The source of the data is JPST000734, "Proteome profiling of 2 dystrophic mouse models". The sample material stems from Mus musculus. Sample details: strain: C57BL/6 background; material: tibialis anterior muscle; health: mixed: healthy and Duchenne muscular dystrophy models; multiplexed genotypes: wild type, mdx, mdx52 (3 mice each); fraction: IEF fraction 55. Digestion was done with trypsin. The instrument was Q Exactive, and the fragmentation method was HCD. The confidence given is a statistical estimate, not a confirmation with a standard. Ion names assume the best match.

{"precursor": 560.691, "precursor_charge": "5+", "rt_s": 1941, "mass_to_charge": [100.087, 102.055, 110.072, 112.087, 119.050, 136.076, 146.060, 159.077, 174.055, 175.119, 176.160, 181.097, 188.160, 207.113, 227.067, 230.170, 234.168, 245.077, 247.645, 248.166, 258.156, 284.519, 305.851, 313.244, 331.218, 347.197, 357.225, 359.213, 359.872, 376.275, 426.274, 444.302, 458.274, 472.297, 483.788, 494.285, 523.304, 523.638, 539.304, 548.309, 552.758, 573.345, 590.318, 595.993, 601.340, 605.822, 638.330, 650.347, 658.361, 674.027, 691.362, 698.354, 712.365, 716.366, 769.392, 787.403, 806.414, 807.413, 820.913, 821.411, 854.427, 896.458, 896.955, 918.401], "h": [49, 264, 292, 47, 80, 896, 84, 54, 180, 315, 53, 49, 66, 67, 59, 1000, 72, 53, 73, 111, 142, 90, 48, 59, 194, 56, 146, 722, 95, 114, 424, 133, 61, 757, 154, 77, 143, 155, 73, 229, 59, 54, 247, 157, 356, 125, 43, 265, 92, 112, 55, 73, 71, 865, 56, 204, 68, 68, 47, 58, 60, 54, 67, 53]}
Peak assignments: [(102.055, "immonium E"), (110.072, "immonium H"), (112.087, "immonium R-NH3"), (136.076, "immonium Y"), (175.119, "y1"), (227.067, "int ED-H2O"), (230.170, "intact tag"), (245.077, "int ED"), (258.156, "y2-CH4SO"), (305.851, "y5(3+)"), (331.218, "a1"), (357.225, "y3-CH4SO"), (359.213, "b1"), (426.274, "y5-CH4SO(2+)"), (444.302, "a2"), (458.274, "y5(2+)"), (472.297, "b2"), (494.285, "y4-CH4SO"), (573.345, "a3"), (601.340, "b3"), (691.362, "int W[+31.9898]K[+229.1629]D"), (698.354, "b4-H2O"), (716.366, "b4"), (769.392, "b5-H2O"), (787.403, "b5"), (820.913, "b9(2+)"), (821.411, "b9(2+) iso1"), (854.427, "int YW[+31.9898]K[+229.1629]D")]
Possible identities: {"[+229.1629]-ELEDAYW[+31.9898]K[+229.1629]DEDK[+229.1629]HVM[+15.9949]R": 0.85}
Monoisotopic mass: 2798.4154 Da | Cleavages seen: 8 of 15 | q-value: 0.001 | Protein: Coiled-coil domain-containing protein 124 (Ccdc124, Q9D8X2) | Protein positions: 33-48 | Protein's organism: Mus musculus | Neutral mass: 2798.419 Da | Residues the ladder does not order: Y6-D9, E10-D11, K12-M15